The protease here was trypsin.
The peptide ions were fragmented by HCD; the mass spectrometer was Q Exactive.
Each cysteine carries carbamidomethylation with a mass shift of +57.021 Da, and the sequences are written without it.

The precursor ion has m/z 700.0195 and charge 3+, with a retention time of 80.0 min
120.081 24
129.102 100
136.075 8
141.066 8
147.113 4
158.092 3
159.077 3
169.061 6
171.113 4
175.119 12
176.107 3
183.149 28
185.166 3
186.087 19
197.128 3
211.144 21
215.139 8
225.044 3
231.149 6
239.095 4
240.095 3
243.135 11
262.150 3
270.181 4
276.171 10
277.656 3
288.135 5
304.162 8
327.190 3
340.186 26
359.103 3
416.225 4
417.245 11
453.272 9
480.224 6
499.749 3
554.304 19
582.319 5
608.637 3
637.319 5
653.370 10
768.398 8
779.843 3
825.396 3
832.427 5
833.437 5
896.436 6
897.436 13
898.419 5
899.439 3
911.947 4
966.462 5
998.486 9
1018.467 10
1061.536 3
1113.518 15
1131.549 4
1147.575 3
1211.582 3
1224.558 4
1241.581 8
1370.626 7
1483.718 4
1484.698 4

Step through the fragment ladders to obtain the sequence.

From precursor m/z 700.0195 and charge 3+, the neutral mass comes to 2097.037 Da.

Start at 19.018 (water plus a proton) and follow the y series from the C-terminus:
y1 175.119: +156.101 = R
y2 304.162: +129.043 = E
y3 417.245: +113.083 = L/I
y4 554.304: +137.059 = H
y5 653.370: +99.066 = V
y6 768.398: +115.028 = D
y7 897.436: +129.038 = E
y8 998.486: +101.050 = T
y9 1113.518: +115.032 = D
y10 1241.581: +128.063 = Q
y11 1370.626: +129.045 = E
y12 1483.718: +113.092 = L/I
Delta mass, final y ion to intact peptide (MH+): 614.33 = an unresolved gap

Together the steps give <614.33>LEQDTEDVHLER, with each open stretch written as its mass. Mass does not tell L from I, so L stands for either.

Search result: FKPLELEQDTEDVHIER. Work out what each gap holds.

- FKPLE: calculated 614.343, observed 614.33
Its calculated mass is 2097.038 Da, and the precursor gives 2097.037.

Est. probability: 99%
Peak assignments:
* 120.081 = imm. F
* 158.092 = y1-NH3+
* 175.119 = y1+
* 276.171 = b2+
* 277.656 = y4++
* 304.162 = y2+
* 327.190 = y5++
* 340.186 = int PLE
* 417.245 = y3+
* 453.272 = int PLEL
* 499.749 = y8++
* 554.304 = y4+
* 653.370 = y5+
* 768.398 = y6+
* 897.436 = y7+
* 911.947 = y15++
* 998.486 = y8+
* 1113.518 = y9+
* 1224.558 = y10-NH3+
* 1241.581 = y10+
* 1370.626 = y11+
* 1483.718 = y12+